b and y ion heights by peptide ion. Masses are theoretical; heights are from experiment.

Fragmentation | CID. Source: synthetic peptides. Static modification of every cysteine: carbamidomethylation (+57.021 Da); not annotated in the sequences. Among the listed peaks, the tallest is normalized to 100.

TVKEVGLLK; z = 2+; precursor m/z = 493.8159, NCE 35
147.113	2	y1
201.123	9	b2
260.197	4	y2
265.189	1	y5 2+
279.168	1	b5 2+
329.218	1	b3
373.281	1	y3
393.758	100	y7 2+
420.763	1	b8 2+
430.302	9	y4
443.292	12	y8 2+
458.261	8	b4
529.371	17	y5
557.329	2	b5
614.351	1	b6
658.413	36	y6
727.435	5	b7
786.508	69	y7
840.519	8	b8
885.577	1	y8

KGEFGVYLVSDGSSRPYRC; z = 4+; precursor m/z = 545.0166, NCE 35
158.087	1	b3 2+
179.048	4	y1
186.124	1	b2
251.127	1	y5 3+
260.132	1	b5 2+
280.138	1	y6 3+
298.136	1	y4 2+
309.666	1	b6 2+
315.166	1	b3
328.156	1	y8 3+
335.150	1	y2
376.187	2	y5 2+
391.198	3	b7 2+
395.509	8	y10 3+
419.703	2	y6 2+
428.531	18	y11 3+
447.740	16	b8 2+
462.235	1	b4
463.219	3	y7 2+
466.226	12	y12 3+
491.730	17	y8 2+
497.274	39	b9 2+
498.213	7	y3
519.256	3	b5
520.581	13	y13 3+
528.267	5	b15 3+
540.790	1	b10 2+
549.243	1	y9 2+
553.603	1	y14 3+
560.618	1	b16 3+
592.759	100	y10 2+
595.266	6	y4
598.303	7	b11 2+
618.325	12	b6
626.814	2	b12 2+
642.294	61	y11 2+
664.648	1	y17 3+
670.330	3	b13 2+
683.655	2	y18 3+
698.836	14	y12 2+
713.846	1	b14 2+
751.367	1	y5
780.367	5	y13 2+
781.388	20	b7
791.897	1	b15 2+
838.399	1	y6
840.423	1	b16 2+
858.412	1	y15 2+
894.472	19	b8
925.431	1	y7
931.946	1	y16 2+
982.452	1	y8
993.540	3	b9
996.468	1	y17 2+
1080.572	1	b10

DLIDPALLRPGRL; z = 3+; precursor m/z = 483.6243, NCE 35
173.116	1	y3 2+
221.642	1	y4 2+
229.118	11	b2
288.203	1	y2
299.693	1	y5 2+
342.202	4	b3
345.224	1	y3
356.235	1	y6 2+
412.777	1	y7 2+
442.277	1	y4
448.295	1	y8 2+
457.229	1	b4
496.822	8	y9 2+
504.298	1	b9 2+
552.824	1	b10 2+
554.282	29	b5
554.335	29	y10 2+
610.877	100	y11 2+
625.319	1	b6
659.385	1	b12 2+
667.419	1	y12 2+
738.403	1	b7
851.487	1	b8
895.584	1	y8
1007.588	1	b9

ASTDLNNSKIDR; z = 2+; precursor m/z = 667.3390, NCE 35
260.124	1	b3
290.146	17	y2
366.704	1	y6 2+
375.151	13	b4
403.230	33	y3
423.725	14	y7 2+
466.228	1	b9 2+
480.267	79	y8 2+
488.235	9	b5
531.325	19	y4
537.781	40	y9 2+
580.283	7	b11 2+
588.304	98	y10 2+
602.278	6	b6
618.357	39	y5
631.820	52	y11 2+
716.321	7	b7
732.400	47	y6
803.353	4	b8
846.443	100	y7
931.448	6	b9
959.527	41	y8
1044.532	14	b10
1074.554	21	y9
1159.559	41	b11
1175.601	8	y10
1262.634	1	y11

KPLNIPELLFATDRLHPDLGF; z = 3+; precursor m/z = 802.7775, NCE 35
223.108	1	y2
226.155	1	b2
227.145	1	b4 2+
332.213	1	b6 2+
336.192	6	y3
339.239	2	b3
343.169	1	y6 2+
451.219	1	y4
453.276	3	b8 2+
453.282	3	b4
477.761	6	y8 2+
509.818	1	b9 2+
535.275	1	y9 2+
548.271	100	y5
566.366	11	b5
583.353	2	b10 2+
585.799	2	y10 2+
663.419	2	b6
669.395	1	b12 2+
685.330	48	y6
694.852	4	y12 2+
726.909	1	b13 2+
751.394	2	y13 2+
792.461	2	b7
798.414	1	y7
804.959	2	b14 2+
861.501	24	b15 2+
872.457	2	y15 2+
905.545	6	b8
954.516	5	y8
977.525	12	y17 2+
978.557	4	b17 2+
1018.630	8	b9
1034.547	33	y18 2+
1036.070	15	b18 2+
1069.542	5	y9
1091.089	34	y19 2+
1121.123	6	b20 2+
1139.615	57	y20 2+
1165.698	2	b10
1170.590	7	y10
1236.735	1	b11
1241.627	7	y11
1337.783	1	b12
1388.696	4	y12
1452.810	7	b13
1501.780	1	y13
1608.911	1	b14
1614.864	1	y14
1721.995	1	b15
1743.906	1	y15
1840.959	2	y16

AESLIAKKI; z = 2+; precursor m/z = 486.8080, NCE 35
201.087	37	b2
230.168	1	y4 2+
260.197	25	y2
286.710	3	y5 2+
288.119	21	b3
343.252	1	y6 2+
357.213	1	b7 2+
386.768	100	y7 2+
388.292	13	y3
401.203	12	b4
421.261	9	b8 2+
451.289	18	y8 2+
459.329	45	y4
514.287	11	b5
572.413	50	y5
585.324	10	b6
685.497	16	y6
713.419	7	b7
772.529	52	y7
841.514	16	b8
901.572	1	y8

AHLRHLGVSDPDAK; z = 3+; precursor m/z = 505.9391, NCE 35
147.113	1	y1
167.092	1	y3 2+
209.103	5	b2
218.150	24	y2
273.132	1	y5 2+
308.177	2	b5 2+
322.187	2	b3
333.177	1	y3
364.719	9	b6 2+
366.182	1	y7 2+
393.230	7	b7 2+
394.693	1	y8 2+
430.230	63	y4
442.764	11	b8 2+
451.235	3	y9 2+
478.288	3	b4
486.280	4	b9 2+
519.764	1	y10 2+
543.794	95	b10 2+
592.320	1	b11 2+
597.815	4	y11 2+
615.347	7	b5
632.289	7	y6
649.834	100	b12 2+
654.357	21	y12 2+
685.352	6	b13 2+
722.886	1	y13 2+
728.431	3	b6
731.357	2	y7
785.453	1	b7
788.378	7	y8
884.521	1	b8
901.463	1	y9
971.553	1	b9
1038.521	1	y10
1086.580	1	b10

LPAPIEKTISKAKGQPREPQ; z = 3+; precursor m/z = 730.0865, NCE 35
211.144	2	b2
244.129	3	y2
265.140	1	y4 2+
282.181	3	b3
373.172	1	y3
375.231	1	b7 2+
379.234	2	b4
406.206	1	y7 2+
470.254	6	y8 2+
482.297	1	b9 2+
492.318	1	b5
505.773	5	y9 2+
525.813	3	b10 2+
529.273	3	y4
569.820	5	y10 2+
589.861	8	b11 2+
613.336	5	y11 2+
621.361	9	b6
625.379	21	b12 2+
626.326	29	y5
669.878	4	y12 2+
689.427	18	b13 2+
720.402	33	y13 2+
749.456	2	b7
754.384	2	y6
781.967	9	b15 2+
784.449	18	y14 2+
811.406	35	y7
830.493	3	b16 2+
848.971	18	y15 2+
850.503	7	b8
905.513	5	y16 2+
908.544	13	b17 2+
939.501	14	y8
954.039	100	y17 2+
963.587	5	b9
973.065	13	b18 2+
989.558	69	y18 2+
1010.538	7	y9
1021.591	37	b19 2+
1038.084	24	y19 2+
1050.619	1	b10
1138.633	1	y10
1178.714	2	b11
1225.665	1	y11
1249.751	3	b12
1338.749	1	y12
1377.846	1	b13
1439.797	1	y13
1562.927	1	b15
1567.891	1	y14

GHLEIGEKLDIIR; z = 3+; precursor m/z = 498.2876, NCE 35
175.119	2	y1
195.088	24	b2
201.147	1	y3 2+
219.111	1	b4 2+
288.203	3	y2
308.172	11	b3
315.203	2	y5 2+
379.250	6	y6 2+
401.287	14	y3
432.732	2	b8 2+
437.214	12	b4
443.771	1	y7 2+
472.282	9	y8 2+
489.274	14	b9 2+
516.314	24	y4
528.824	41	y9 2+
546.788	10	b10 2+
550.298	7	b5
593.346	28	y10 2+
603.330	3	b11 2+
607.320	4	b6
629.398	24	y5
649.888	100	y11 2+
659.872	2	b12 2+
718.417	3	y12 2+
736.362	14	b7
757.493	3	y6
864.457	2	b8
886.536	1	y7
943.557	2	y8
977.541	1	b9
1056.641	1	y9
1092.568	1	b10
1205.652	1	b11

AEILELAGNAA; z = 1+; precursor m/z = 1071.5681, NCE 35
314.171	1	b3
403.194	1	y5
427.255	1	b4
516.278	2	y6
556.298	2	b5
645.320	2	y7
669.382	8	b6
740.419	16	b7
758.404	1	y8
797.440	8	b8
871.488	1	y9
911.483	17	b9
982.520	100	b10
1000.531	1	y10

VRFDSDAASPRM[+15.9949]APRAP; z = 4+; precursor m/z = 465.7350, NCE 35
172.108	1	y3 2+
187.108	1	y2
220.634	1	y4 2+
256.153	4	y5 2+
256.177	4	b2
259.640	1	b4 2+
272.150	1	y7 3+
303.156	6	b5 2+
304.501	4	y8 3+
329.671	1	y6 2+
333.512	12	y9 3+
343.209	2	y3
357.191	12	y10 3+
360.669	34	b6 2+
380.870	19	y11 3+
396.188	51	b7 2+
401.535	3	b11 3+
403.245	1	b3
407.721	4	y7 2+
419.212	17	y12 3+
431.706	26	b8 2+
440.262	8	y4
448.223	11	y13 3+
450.547	9	b12 3+
456.248	35	y8 2+
474.226	1	b13 3+
475.222	10	b9 2+
486.565	1	y14 3+
499.764	100	y9 2+
511.299	1	y5
518.272	10	b4
523.749	1	b10 2+
535.282	90	y10 2+
535.588	90	y15 3+
558.611	1	b15 3+
570.801	32	y11 2+
587.621	2	y16 3+
605.304	10	b5
628.314	11	y12 2+
658.334	1	y6
671.830	1	y13 2+
675.317	1	b12 2+
720.331	19	b6
759.362	1	b14 2+
791.368	8	b7
814.435	1	y7
837.412	1	b15 2+
862.405	2	b8
949.437	1	b9
1202.591	1	b11

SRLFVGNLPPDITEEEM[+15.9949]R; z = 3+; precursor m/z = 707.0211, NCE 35
226.102	2	y3 2+
244.140	3	b2
302.184	1	b5 2+
322.154	2	y2
355.145	1	y5 2+
357.224	3	b3
405.669	3	y6 2+
444.259	12	b8 2+
451.197	5	y3
462.211	3	y7 2+
492.785	10	b9 2+
504.293	3	b4
541.311	3	b10 2+
568.250	7	y9 2+
580.240	10	y4
598.825	9	b11 2+
603.361	7	b5
616.777	100	y10 2+
655.367	28	b12 2+
660.383	3	b6
673.319	10	y11 2+
709.282	1	y5
730.340	4	y12 2+
758.851	6	y13 2+
770.412	8	b14 2+
774.426	12	b7
808.385	3	y14 2+
810.330	14	y6
834.933	5	b15 2+
881.919	1	y15 2+
887.510	88	b8
899.455	4	b16 2+
923.414	4	y7
938.461	3	y16 2+
972.972	7	b17 2+
984.562	2	b9
1038.441	3	y8
1081.615	1	b10
1135.494	18	y9
1196.642	1	b11
1232.546	24	y10
1309.726	2	b12
1345.630	1	y11
1410.774	1	b13

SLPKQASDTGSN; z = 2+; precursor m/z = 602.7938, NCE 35
201.123	3	b2
220.093	1	y2
277.114	1	y3
298.176	1	b3
313.187	1	b6 2+
378.162	4	y4
426.271	1	b4
464.740	1	b9 2+
493.189	3	y5
493.251	3	b10 2+
502.736	100	y10 2+
536.767	10	b11 2+
554.330	2	b5
559.278	1	y11 2+
580.221	8	y6
625.367	7	b6
651.258	1	y7
712.399	3	b7
779.317	1	y8
827.426	6	b8
907.412	1	y9
928.473	4	b9
985.495	2	b10
1004.464	13	y10
1072.527	2	b11

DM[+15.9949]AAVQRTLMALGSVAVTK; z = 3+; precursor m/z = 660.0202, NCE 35
248.160	9	y2
259.171	1	y5 2+
263.070	3	b2
331.198	1	y7 2+
334.107	3	b3
347.229	8	y3
405.144	4	b4
418.266	11	y4
423.258	2	y9 2+
445.213	5	b8 2+
488.778	8	y10 2+
501.755	13	b9 2+
504.212	4	b5
517.334	10	y5
545.320	5	y11 2+
567.276	19	b10 2+
602.794	100	b11 2+
604.366	52	y6
632.271	21	b6
673.895	3	y13 2+
687.847	13	b13 2+
731.363	14	b14 2+
737.924	6	y14 2+
774.472	24	y8
780.897	6	b15 2+
787.458	11	y15 2+
788.372	7	b7
816.416	27	b16 2+
822.977	5	y16 2+
845.509	17	y9
858.495	12	y17 2+
865.950	10	b17 2+
889.420	7	b8
916.474	19	b18 2+
932.013	2	y18 2+
976.550	16	y10
1002.504	6	b9
1089.634	1	y11
1133.544	1	b10
1190.681	1	y12
1204.581	2	b11
1317.665	1	b12
1374.687	1	b13
1461.719	1	b14